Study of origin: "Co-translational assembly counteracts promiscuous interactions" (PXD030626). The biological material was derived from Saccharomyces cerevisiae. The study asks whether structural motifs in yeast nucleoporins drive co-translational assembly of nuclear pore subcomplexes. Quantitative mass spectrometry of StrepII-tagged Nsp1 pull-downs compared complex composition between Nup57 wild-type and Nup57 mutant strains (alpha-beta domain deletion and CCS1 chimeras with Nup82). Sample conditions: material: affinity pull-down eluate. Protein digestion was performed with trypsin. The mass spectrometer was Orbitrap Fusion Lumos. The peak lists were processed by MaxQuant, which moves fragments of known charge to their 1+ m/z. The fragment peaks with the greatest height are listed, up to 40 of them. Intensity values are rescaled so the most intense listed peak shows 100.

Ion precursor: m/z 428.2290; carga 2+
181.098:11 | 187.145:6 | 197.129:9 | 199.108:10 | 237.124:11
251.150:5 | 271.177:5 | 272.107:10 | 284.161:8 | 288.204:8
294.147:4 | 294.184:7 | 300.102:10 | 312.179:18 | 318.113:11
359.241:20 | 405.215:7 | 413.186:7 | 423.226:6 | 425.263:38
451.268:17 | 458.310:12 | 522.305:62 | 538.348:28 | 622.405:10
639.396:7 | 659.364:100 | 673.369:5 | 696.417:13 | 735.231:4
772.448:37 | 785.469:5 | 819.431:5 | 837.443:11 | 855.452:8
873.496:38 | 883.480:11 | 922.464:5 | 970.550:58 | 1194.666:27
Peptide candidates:
  [Formyl]-MGTLLHR: 70%
Precursor neutral mass: 854.443 Da
Interpreted peaks: 312.179 (y2), 425.263 (y3), 538.348 (y4), 639.396 (y5), 696.417 (y6), 318.113 (b3), 300.102 (b3-H2O), 413.186 (b4-H2O), 855.452 (parent)